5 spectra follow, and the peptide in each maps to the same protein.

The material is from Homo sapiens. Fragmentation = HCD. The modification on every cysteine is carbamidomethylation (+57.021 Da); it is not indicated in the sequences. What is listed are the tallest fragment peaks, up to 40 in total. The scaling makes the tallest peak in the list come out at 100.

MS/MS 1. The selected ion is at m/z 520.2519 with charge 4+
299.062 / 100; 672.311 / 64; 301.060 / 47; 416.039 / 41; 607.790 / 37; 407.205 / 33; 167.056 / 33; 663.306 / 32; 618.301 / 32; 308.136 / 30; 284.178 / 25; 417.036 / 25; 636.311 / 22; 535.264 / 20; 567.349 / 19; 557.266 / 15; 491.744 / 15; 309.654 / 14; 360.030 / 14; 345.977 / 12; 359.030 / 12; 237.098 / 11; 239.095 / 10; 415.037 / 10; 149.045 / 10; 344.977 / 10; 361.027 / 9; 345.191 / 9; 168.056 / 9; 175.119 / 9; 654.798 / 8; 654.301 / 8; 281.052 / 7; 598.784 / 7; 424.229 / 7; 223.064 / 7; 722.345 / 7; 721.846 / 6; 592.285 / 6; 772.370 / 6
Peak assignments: y1 +R (175.119) | y4 +HRV (567.349) | y4++ (284.178) | y8++ (491.744) | y9++ +M (557.266) | y10++ +T (607.790) | y11++ +E (672.311) | y12++ +V (721.846) | y13++ +T (772.370) | b2 +(ac)-GH (237.098) | b3 +A (308.136) | b4 +V (407.205) | b5 +Q (535.264) | b6 +T (636.311) | y10-H2O++ (598.784) | y11-H2O++ (663.306) | b6-H2O (618.301) | b6-H2O++ (309.654) | y12++ M+1 (722.345)
Match: (ac)-GHAVQTVETMNEGDHRVR, probability 0.99

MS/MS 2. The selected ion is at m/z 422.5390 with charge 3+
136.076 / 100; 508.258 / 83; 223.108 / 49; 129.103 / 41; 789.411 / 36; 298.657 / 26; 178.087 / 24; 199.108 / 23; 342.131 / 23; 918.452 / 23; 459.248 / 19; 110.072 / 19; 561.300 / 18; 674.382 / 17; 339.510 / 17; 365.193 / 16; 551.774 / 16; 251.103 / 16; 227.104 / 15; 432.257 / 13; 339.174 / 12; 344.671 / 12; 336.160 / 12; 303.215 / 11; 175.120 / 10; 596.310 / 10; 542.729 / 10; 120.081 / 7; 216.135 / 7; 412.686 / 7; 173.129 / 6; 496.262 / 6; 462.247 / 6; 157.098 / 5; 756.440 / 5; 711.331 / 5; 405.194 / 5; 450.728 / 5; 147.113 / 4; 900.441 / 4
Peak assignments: y1 +K (147.113) | y2 +R (303.215) | y3 +E (432.257) | y4 +E (561.300) | y5 +L (674.382) | y6 +D (789.411) | y7 +E (918.452) | y8++ +P (508.258) | y8+++ (339.174) | y9++ +S (551.774) | b2 +YS (251.103) | y1-H2O (129.103) | y7-H2O (900.441) | y7-H2O++ (450.728) | a2 (223.108) | int PE-CO (199.108) | int PE (227.104) | int PED (342.131) | immonium Y (136.076)
Match: YSPEDLEERK, probability 0.99

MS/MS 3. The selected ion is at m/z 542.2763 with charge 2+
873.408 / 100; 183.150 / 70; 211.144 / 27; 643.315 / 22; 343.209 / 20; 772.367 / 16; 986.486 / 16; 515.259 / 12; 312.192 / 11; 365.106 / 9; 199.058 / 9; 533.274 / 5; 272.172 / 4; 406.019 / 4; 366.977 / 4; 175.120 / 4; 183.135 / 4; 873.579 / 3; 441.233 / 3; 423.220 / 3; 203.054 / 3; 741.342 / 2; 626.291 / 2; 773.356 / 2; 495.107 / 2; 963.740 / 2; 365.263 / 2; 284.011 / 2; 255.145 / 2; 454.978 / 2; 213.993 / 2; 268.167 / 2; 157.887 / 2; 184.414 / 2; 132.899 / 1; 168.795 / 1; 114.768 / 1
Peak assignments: y1 +R (175.120) | y2 +P (272.172) | y3 +A (343.209) | y5 +GD (515.259) | y6 +Q (643.315) | y7 +E (772.367) | y8 +T (873.408) | y9 +I (986.486) | b2 +PI (211.144) | b3 +T (312.192) | b4 +E (441.233) | b7 +QGD (741.342) | y2-NH3 (255.145) | y6-NH3 (626.291) | b4-H2O (423.220) | a2 (183.150) | precursor-H2O++ (533.274)
Match: PITEQGDAPR, probability 0.99

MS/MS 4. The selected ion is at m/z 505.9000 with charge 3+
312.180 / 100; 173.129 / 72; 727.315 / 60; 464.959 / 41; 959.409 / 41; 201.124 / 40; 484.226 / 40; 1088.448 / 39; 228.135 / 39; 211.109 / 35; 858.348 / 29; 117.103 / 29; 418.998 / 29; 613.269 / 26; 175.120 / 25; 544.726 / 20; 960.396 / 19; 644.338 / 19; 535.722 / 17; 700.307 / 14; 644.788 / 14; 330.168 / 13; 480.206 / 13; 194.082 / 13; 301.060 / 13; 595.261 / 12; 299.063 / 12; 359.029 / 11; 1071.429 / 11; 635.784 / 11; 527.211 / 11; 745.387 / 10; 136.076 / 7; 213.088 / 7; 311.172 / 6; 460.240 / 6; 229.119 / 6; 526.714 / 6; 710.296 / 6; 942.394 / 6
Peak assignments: y1 +R (175.120) | y2 +H (312.180) | y4 +GD (484.226) | y5 +E (613.269) | y6 +N (727.315) | y7 +M (858.348) | y8 +T (959.409) | y8++ (480.206) | y9 +E (1088.448) | y9++ (544.726) | y11++ +TV (644.788) | b2 +VQ (228.135) | y5-H2O (595.261) | y6-NH3 (710.296) | y9-NH3 (1071.429) | y9-H2O++ (535.722) | y11-H2O++ (635.784) | y12-NH3++ (700.307) | b2-NH3 (211.109) | b3-H2O (311.172) | int TV-CO (173.129) | int TV (201.124) | int VE (229.119) | int TVE (330.168)
Match: VQTVETMNEGDHR, probability 0.99

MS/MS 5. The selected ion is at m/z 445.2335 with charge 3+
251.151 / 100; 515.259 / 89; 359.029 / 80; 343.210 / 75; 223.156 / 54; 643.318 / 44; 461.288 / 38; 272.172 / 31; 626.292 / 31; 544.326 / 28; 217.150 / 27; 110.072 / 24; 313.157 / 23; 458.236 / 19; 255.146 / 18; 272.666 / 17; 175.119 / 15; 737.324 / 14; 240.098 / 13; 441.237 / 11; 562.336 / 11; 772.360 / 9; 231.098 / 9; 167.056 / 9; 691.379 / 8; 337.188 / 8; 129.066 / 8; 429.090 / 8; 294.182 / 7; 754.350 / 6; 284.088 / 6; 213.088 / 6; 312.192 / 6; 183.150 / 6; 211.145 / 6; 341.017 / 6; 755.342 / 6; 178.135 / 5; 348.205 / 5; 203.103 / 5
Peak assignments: y1 +R (175.119) | y2 +P (272.172) | y3 +A (343.210) | y4 +D (458.236) | y5 +G (515.259) | y6 +Q (643.318) | y7 +E (772.360) | b2 +HI (251.151) | b3 +P (348.205) | b4 +I (461.288) | b5 +T (562.336) | b6 +E (691.379) | y2-NH3 (255.146) | y6-NH3 (626.292) | y6-H2O++ (313.157) | y7-H2O (754.350) | b5-H2O (544.326) | b5-H2O++ (272.666) | b6-H2O++ (337.188) | a2 (223.156) | int IP-CO (183.150) | int TE-CO (203.103) | int IP (211.145) | int TE-H2O (213.088) | int TE (231.098) | int PIT-H2O (294.182) | int PIT (312.192) | int PITE (441.237) | immonium H (110.072)
Match: HIPITEQGDAPR, probability 0.99

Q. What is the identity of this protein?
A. Gem-associated protein 6 (GEMIN6, Q8WXD5).

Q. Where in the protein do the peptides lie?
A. GHAVQTVETMNEGDHRVR (62-79), VQTVETMNEGDHR (65-77), YSPEDLEERK (94-103), HIPITEQGDAPR (114-125), PITEQGDAPR (116-125).

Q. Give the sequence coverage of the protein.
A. The sequence coverage is 40 of 167 residues, equal to 24%.